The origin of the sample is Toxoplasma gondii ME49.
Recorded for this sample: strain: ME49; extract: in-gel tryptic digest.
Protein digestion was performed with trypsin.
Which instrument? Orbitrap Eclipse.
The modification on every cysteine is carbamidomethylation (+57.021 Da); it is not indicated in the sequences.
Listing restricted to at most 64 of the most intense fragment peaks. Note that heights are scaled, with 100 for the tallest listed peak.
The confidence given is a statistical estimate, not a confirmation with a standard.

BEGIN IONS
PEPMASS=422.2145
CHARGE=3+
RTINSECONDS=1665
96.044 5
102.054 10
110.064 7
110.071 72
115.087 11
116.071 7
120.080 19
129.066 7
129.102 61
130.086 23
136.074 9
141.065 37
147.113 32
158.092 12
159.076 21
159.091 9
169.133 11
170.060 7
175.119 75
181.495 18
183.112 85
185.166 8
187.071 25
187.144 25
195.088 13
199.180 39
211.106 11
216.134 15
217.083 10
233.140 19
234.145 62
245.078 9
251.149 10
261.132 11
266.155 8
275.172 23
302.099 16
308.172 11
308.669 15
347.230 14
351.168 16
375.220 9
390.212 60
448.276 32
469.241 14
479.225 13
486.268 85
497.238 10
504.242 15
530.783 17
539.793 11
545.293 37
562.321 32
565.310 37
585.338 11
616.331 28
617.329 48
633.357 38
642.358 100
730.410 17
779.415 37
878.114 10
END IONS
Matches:
1) ADEGLHGVPVDR (99%)
Mods: none
Elemental formula: C53H85N17O19
Calculated mass: 1263.6208 Da
Precursor mass error: +0.7 ppm
Explained intensity: 37%
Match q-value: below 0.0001
Protein's organism: Toxoplasma gondii
Assigned peaks:
  102.054 imm. E
  110.071 imm. H
  158.092 y1-17
  159.076 a2
  175.119 y1
  187.071 b2
  302.099 internal DEG
  308.172 internal GLH
  390.212 y7^2
  469.241 y4-17
  486.268 y4
  530.783 y10-18^2
  539.793 y10^2
  585.338 y5
  642.358 y6
  779.415 y7